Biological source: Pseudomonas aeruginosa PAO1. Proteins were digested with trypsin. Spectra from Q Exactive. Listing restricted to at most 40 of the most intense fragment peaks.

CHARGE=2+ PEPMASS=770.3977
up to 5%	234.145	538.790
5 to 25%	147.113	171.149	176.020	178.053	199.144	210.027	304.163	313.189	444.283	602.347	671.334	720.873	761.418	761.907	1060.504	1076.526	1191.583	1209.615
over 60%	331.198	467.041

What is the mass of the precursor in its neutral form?
The neutral mass is 1538.781 Da, from (m/z − 1.00728) × 2.

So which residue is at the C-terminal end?
That is lysine (K).

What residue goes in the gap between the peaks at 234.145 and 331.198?
The gap amounts to 97.053; the matching residue is proline (P) at residue mass 97.053.

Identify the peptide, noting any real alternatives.
VVGGNC(+57.02)THLGTIPSK (99%)

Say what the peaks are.
147.11 is y1; 234.15 is y2; 331.20 is y3; 444.28 is y4; 602.35 is y6; 671.33 is y13 2+; 720.87 is y14 2+; 199.14 is b2; 313.19 is b4; 1209.62 is b12; 1191.58 is b12-H2O; 171.15 is a2

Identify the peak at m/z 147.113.
The peak at m/z 147.113 is the ion y1, which here means the last residue (K), charge 1+.

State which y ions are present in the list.
y1, y2, y3, y4, y6, y13 and y14.